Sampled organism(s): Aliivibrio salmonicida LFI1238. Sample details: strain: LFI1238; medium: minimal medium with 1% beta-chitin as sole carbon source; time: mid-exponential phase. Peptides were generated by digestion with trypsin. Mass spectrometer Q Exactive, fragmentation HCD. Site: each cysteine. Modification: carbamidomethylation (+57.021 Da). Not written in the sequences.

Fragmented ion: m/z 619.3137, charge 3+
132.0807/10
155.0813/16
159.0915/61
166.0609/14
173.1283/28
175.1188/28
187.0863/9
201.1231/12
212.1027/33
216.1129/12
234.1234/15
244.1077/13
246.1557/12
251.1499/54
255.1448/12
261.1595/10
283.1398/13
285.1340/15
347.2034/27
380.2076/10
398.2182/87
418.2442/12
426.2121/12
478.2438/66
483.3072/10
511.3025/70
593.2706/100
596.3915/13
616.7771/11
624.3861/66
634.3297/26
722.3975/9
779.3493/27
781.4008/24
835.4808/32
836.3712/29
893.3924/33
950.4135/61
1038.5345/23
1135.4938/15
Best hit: IHFIIPGGAGGGWDMTAR - 0.99
Mods: none | Formula: C84H126N24O22S | Calculated monoisotopic mass: 1854.9199 Da | Precursor mass error: -0.4 ppm | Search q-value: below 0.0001 | From protein: Exported protein (VSAL_I2192, B6EIK7) | Stretches of unproven order: I1-H2
What each peak is: 155.0813 -> int PG, 159.0915 -> W immonium, 175.1188 -> y1, 212.1027 -> int PGG, 216.1129 -> int GW-CO, 244.1077 -> int GW, 246.1557 -> y2, 251.1499 -> b2, 261.1595 -> int FI, 283.1398 -> int PGGA, 285.1340 -> int HF, 347.2034 -> y3, 380.2076 -> b3-H2O, 398.2182 -> b3, 418.2442 -> b8^2, 478.2438 -> y4, 483.3072 -> a4, 511.3025 -> b4, 593.2706 -> y5, 596.3915 -> a5, 616.7771 -> y13^2, 624.3861 -> b5, 779.3493 -> y6, 835.4808 -> b8, 836.3712 -> y7, 893.3924 -> y8, 950.4135 -> y9, 1135.4938 -> y12